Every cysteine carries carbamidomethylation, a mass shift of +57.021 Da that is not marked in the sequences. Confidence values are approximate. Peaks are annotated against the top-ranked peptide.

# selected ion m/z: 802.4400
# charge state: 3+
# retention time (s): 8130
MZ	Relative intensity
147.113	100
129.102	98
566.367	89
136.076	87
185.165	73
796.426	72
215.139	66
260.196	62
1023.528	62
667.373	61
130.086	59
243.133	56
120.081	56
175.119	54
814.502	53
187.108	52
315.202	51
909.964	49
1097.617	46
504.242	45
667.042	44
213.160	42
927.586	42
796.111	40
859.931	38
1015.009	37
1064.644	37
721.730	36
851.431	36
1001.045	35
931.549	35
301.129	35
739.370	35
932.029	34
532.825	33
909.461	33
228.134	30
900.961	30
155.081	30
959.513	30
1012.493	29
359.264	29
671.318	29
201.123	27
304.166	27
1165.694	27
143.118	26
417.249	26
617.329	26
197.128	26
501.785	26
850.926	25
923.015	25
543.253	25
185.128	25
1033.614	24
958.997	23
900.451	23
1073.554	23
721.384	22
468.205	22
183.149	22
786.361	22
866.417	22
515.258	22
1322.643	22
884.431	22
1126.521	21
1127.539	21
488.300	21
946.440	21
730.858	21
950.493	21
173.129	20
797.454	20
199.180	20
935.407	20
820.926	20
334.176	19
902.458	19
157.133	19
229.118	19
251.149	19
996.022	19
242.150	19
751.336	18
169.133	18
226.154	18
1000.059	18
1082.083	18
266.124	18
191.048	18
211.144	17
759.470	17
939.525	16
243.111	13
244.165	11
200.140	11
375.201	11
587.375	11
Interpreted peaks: y1 +K (147.113); y2 +L (260.196); y3 +V (359.264); y4 +E (488.300); y5 +V (587.375); y7 +QV (814.502); y8 +L (927.586); y9 +H (1064.644); y9++ (532.825); y10 +T (1165.694); y17++ (1000.059); y17+++ (667.042); b2 +EI (243.133); b4 +YH (543.253); b5 +Q (671.318); b7 +NV (884.431); b8 +Q (1012.493); b9 +N (1126.521); b12++ +LTH (739.370); b14++ +LQ (859.931); b15++ +V (909.461); b16++ +V (958.997); b17++ +E (1023.528); y1-H2O (129.102); y1-NH3 (130.086); y16-NH3++ (923.015); b7-H2O (866.417); b11-H2O (1322.643); b12-NH3++ (730.858); b14-H2O++ (850.926); b14-NH3++ (851.431); b15-H2O++ (900.451); b15-NH3++ (900.961); b16-NH3++ (950.493); b17-NH3++ (1015.009); a2 (215.139); a4 (515.258); precursor-H2O+++ (796.111); precursor-NH3+++ (796.426); VL-CO internal (185.165); VQ-CO internal (200.140); VE-CO internal (201.123); VL internal (213.160); VQ internal (228.134); VE internal (229.118); LQ internal (242.150); QN internal (243.111); HL internal (251.149); HQ internal (266.124); YH internal (301.129); Y immonium (136.076); y17+++ 13C (667.373); b15++ 13C (909.964)
Best hit: EIYHQNVQNLTHLQVVEVLK at M+1
How sure: fairly high, 90%
Formula: C108H174N30O32; Taxon: Homo sapiens; Measured neutral mass: 2404.298 Da (M+1 peak); Order taken from the database: E1-I2, N6-V7

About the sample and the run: Derived from Homo sapiens. The sample: run type: fraction series; strain: HEK293; material: cells; dose: 250 µg peptide; fraction: 05. The proteins underwent trypsin digestion. How were the ions fragmented? By HCD.